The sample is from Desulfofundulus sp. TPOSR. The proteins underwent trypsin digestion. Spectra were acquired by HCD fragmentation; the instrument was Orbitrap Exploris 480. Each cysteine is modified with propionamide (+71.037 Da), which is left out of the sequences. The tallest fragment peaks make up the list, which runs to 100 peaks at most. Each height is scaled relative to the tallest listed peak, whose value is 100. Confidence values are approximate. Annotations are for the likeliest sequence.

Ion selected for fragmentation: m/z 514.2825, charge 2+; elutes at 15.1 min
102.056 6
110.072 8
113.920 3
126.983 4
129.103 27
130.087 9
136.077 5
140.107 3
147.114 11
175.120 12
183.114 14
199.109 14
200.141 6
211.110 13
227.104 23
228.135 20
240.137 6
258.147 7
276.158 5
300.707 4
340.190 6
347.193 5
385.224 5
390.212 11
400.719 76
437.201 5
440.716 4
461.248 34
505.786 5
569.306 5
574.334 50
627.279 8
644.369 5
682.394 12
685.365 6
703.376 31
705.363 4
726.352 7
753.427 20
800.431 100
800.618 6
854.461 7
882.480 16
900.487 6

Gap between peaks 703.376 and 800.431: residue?
The distance between the peaks is 97.055, which fits the residue mass of proline (P), 97.053.

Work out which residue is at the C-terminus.
Arginine [R].

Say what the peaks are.
175.12: y1 +R, 390.21: y3 +SQ, 461.25: y4 +A, 574.33: y5 +I, 703.38: y6 +E, 800.43: y7 +P, 400.72: y7^2, 228.14: b2 +LN, 685.37: y6-H2O, 211.11: b2-NH3, 437.20: b4-NH3, 200.14: a2, 199.11: PE-CO internal, 227.10: PE internal, 340.19: PEI internal, 102.06: imm E

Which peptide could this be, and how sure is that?
- LNPEIASQR - firm

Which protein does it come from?
glutamate synthase (NADPH) (SAMN02745219_02639, A0A1M6JKX7, Desulfofundulus thermosubterraneus), residues 442 to 450.

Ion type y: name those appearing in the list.
y1, y3, y4, y5, y6 and y7.